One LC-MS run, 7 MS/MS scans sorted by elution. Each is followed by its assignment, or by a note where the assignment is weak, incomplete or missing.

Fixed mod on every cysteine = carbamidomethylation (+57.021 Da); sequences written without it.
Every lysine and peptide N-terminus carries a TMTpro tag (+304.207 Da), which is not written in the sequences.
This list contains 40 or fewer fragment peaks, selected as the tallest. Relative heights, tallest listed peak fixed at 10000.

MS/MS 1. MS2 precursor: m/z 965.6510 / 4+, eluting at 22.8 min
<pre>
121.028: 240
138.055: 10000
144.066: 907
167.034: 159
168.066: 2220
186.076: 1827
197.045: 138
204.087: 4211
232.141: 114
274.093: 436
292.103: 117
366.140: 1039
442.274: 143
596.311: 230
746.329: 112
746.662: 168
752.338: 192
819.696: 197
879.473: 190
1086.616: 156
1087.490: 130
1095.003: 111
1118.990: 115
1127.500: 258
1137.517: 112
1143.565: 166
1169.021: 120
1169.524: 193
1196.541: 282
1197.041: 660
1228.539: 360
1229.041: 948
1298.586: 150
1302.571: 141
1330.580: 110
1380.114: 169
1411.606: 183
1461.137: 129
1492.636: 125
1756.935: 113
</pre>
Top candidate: unassigned

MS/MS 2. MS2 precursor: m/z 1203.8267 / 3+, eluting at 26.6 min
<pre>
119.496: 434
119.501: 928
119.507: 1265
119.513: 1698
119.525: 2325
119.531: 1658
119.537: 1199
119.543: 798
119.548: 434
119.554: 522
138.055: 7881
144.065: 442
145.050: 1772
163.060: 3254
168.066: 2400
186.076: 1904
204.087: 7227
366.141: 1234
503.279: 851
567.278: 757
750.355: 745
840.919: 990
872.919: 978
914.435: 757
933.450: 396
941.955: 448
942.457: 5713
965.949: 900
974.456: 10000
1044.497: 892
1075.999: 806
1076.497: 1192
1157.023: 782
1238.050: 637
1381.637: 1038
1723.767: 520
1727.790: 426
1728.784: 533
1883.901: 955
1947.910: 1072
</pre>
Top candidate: no reliable match

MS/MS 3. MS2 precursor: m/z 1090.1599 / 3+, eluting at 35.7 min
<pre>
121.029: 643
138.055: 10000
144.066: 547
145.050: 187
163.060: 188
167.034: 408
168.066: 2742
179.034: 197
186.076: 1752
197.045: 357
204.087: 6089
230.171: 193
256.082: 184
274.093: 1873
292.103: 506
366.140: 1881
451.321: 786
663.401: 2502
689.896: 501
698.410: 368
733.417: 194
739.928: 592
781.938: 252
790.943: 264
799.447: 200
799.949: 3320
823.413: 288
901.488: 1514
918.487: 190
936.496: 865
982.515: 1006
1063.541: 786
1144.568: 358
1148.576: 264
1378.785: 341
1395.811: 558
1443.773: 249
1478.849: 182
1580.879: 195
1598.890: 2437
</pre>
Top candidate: N(HexNAc3Hex6NeuAc1)NSIPDK [good]
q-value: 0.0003 | Protein's organism: Homo sapiens
Annotation:
- HexNAc fragment oxonium, 138.055
- HexNAc fragment oxonium, 144.066
- HexNAc-2H2O oxonium, 168.066
- HexNAc-H2O oxonium, 186.076
- HexNAc oxonium, 204.087
- NeuAc-H2O oxonium, 274.093
- NeuAc oxonium, 292.103
- HexHexNAc oxonium, 366.140
- y1, 451.321
- y3, 663.401
- Y0 2+, 698.410
- b4, 733.417
- Y1 2+, 799.949
- Y2 2+, 901.488
- Y3 2+, 982.515
- Y4 2+, 1063.541
- Y5 2+, 1144.568
- Y0, 1395.811
- Y1, 1598.890

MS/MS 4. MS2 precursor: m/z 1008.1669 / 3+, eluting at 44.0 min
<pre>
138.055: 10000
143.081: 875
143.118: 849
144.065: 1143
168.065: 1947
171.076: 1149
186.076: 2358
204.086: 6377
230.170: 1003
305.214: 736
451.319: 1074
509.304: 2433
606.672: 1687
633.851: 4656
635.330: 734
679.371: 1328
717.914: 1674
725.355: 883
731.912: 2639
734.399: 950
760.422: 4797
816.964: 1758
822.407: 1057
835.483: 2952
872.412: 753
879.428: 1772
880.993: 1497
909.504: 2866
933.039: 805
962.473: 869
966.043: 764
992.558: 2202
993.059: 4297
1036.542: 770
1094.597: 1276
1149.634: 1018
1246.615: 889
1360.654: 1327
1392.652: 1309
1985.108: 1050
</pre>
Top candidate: unassigned

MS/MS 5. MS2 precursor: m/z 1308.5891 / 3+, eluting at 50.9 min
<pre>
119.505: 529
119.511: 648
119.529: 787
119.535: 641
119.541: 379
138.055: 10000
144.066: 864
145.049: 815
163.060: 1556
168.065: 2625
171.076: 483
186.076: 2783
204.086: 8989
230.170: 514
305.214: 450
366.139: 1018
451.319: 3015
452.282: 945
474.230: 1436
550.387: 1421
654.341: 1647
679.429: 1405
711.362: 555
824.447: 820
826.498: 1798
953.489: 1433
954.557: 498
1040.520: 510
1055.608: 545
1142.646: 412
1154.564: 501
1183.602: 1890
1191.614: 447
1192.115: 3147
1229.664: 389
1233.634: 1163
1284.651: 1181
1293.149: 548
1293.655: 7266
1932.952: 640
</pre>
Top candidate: FSDGLESN(HexNAc2Hex7)SSTQFEVK [good]
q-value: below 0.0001
Annotation:
- HexNAc fragment oxonium, 138.055
- HexNAc fragment oxonium, 144.066
- HexNAc-2H2O oxonium, 168.065
- HexNAc-H2O oxonium, 186.076
- HexNAc oxonium, 204.086
- intact tag, 305.214
- HexHexNAc oxonium, 366.139
- y1, 451.319
- b1, 452.282
- y2, 550.387
- b3, 654.341
- y3, 679.429
- b4, 711.362
- b5, 824.447
- y4, 826.498
- b6, 953.489
- y5, 954.557
- b7, 1040.520
- y6, 1055.608
- y7, 1142.646
- b8, 1154.564
- Y0 2+, 1192.115
- y8, 1229.664
- Y1 2+, 1293.655

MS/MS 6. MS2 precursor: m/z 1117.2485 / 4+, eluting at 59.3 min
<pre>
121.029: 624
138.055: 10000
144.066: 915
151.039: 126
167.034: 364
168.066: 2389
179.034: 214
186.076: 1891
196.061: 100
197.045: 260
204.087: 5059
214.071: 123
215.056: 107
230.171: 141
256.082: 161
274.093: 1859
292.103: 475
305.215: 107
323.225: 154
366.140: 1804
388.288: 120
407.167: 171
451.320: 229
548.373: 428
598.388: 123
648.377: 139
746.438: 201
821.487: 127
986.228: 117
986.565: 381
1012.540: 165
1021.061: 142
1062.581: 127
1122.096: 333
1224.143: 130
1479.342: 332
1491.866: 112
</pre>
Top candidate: unidentified

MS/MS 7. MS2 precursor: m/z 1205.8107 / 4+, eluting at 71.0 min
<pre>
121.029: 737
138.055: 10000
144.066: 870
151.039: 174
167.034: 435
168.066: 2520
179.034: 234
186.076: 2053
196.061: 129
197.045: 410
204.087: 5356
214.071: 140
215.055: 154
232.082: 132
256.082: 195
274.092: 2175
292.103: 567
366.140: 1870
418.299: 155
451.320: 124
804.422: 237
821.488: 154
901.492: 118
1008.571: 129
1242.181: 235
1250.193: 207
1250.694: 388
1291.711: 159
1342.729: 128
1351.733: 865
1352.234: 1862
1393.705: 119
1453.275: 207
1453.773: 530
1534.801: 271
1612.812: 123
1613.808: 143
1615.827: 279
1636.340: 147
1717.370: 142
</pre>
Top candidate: no peptide assigned

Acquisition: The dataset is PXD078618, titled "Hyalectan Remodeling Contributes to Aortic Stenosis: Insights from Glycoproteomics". The specimen is from Homo sapiens. Sample details: material: aortic valve leaflet; extract: guanidine HCl extract, glycopeptide enriched (HILIC-Z); multiplexed groups: control valve, noncalcified and calcified regions of diseased valve, pooled reference. Digestion enzyme: trypsin. Acquired on Orbitrap Ascend with HCD.